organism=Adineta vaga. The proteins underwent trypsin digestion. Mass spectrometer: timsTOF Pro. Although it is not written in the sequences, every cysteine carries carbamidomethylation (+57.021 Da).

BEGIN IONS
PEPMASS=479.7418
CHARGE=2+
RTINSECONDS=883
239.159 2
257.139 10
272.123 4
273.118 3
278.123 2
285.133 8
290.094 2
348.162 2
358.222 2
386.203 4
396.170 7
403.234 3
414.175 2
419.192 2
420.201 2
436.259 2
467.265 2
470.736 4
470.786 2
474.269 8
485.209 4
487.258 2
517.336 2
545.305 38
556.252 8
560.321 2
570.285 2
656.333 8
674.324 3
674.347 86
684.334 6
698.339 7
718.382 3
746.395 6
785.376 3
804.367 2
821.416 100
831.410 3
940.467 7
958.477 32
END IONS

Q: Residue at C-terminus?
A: R = arginine.

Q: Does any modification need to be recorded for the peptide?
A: No.

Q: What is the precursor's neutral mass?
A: 957.469 Da, where the mass equals 2 times (m/z − 1.00728).

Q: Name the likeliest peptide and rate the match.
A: HFEAAIDR [99%]

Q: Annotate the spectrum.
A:
a2: 257.139
int(EAA): 272.123
y2-17: 273.118
b2: 285.133
y3-17: 386.203
b3-18: 396.170
y3: 403.234
b3: 414.175
int(FEAA): 419.192
precursor-18^2: 470.736
y4: 474.269
b4: 485.209
y5: 545.305
b5: 556.252
y6-18: 656.333
y6: 674.347
y7: 821.416
precursor: 958.477

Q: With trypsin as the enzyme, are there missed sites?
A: Missed sites: 0.

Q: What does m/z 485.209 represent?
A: That's b4 at m/z 485.209, in other words the first 4 residues (HFEA), charge 1+.

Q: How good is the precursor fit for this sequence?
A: Error +2.3 ppm vs. calculated m/z 479.7407.